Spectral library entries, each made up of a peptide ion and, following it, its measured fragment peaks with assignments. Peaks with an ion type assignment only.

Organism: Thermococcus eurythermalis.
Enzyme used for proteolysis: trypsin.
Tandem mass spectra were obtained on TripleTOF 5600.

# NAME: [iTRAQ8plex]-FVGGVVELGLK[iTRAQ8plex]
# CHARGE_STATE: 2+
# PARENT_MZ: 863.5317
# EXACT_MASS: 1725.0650
M/Z          Rel. Int.    assignment
424.278      10           a1
451.315      6            y1
452.282      10           b1
523.353      4            a2
551.333      20           y8-NH3++
551.352      8            b2
608.360      10           b3
621.428      12           y3
665.374      12           b4
734.520      14           y4
764.455      14           b5
962.601      4            y6
992.539      16           b7
1105.667     8            b8
1118.704     9            y8
1175.721     14           y9
1275.787     20           b10
1276.811     5            b10 13C
1726.074     100          prec
//
P(correct): 99%

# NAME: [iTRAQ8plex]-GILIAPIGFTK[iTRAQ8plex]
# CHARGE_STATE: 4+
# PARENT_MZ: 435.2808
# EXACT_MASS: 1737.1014
M/Z          Rel. Int.    assignment
268.165      25           y2-NH3++
305.212      53           cleaved tag
362.227      100          b1
447.317      43           a2
451.320      24           y1
475.296      47           y6-NH3++
475.324      90           b2
552.365      35           y2
588.407      88           b3
701.470      18           b4
738.451      12           y4-H2O
739.442      13           y4-NH3
756.468      37           y4
772.524      29           b5
//
P(correct): 99%

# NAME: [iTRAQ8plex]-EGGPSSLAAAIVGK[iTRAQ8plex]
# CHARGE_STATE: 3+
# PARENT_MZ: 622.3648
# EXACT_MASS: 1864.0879
M/Z          Rel. Int.    assignment
305.207      12           cleaved tag
434.270      20           b1
451.328      20           y1
491.270      16           b2
508.334      88           y2
530.284      14           b3-H2O
548.292      41           b3
607.392      32           y3
704.383      10           a5
714.362      22           b5-H2O
720.494      20           y4
732.395      14           b5
791.530      12           y5
801.406      100          b6-H2O
819.415      56           b6
932.497      16           b7
1003.517     22           b8
1074.579     12           b9
1145.609     30           b10
//
P(correct): 99%

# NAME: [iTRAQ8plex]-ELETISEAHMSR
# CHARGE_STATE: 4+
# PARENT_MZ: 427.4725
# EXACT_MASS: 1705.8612
M/Z          Rel. Int.    assignment
110.071      40           immonium H
175.115      18           y1
262.149      16           y2
265.633      9            y4++
301.153      11           y5++
305.214      19           cleaved tag
393.193      34           y3
406.250      11           a1
425.174      13           int. SEAH
434.250      100          b1
530.241      20           y4
547.333      14           b2
601.294      21           y5
730.316      13           y6
799.352      15           y7-H2O
817.369      18           y7
930.456      16           y8
//
P(correct): 99%